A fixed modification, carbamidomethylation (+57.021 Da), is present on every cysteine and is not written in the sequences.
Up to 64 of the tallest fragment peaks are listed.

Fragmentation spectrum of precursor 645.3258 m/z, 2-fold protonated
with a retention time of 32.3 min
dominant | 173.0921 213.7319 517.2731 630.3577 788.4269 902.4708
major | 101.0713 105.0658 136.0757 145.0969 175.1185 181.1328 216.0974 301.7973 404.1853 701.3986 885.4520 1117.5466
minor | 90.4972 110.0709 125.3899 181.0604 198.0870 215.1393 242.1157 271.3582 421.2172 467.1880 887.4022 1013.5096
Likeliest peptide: TASQNSAIINDR - 99%
Modifications: none | Molecular formula: C51H88N18O21 | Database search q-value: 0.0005
Peak labels: Q immonium = 101.0713, a2 = 145.0969, b2 = 173.0921, y1 = 175.1185, int SQ-H2O = 198.0870, int SQ = 216.0974, b3-H2O = 242.1157, y3 = 404.1853, y4 = 517.2731, y5 = 630.3577, y6 = 701.3986, y7 = 788.4269, y8-NH3 = 885.4520, y8 = 902.4708, y9-NH3 = 1013.5096

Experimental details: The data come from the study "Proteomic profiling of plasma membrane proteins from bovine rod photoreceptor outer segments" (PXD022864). The study covers Bos taurus and Mus musculus. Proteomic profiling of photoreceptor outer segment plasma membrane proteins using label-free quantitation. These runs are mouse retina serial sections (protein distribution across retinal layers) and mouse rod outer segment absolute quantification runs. The sample: material: retina serial section; section number: 1. The peptides come from proteins digested with trypsin. Precursors were fragmented using HCD; instrument: Q Exactive HF.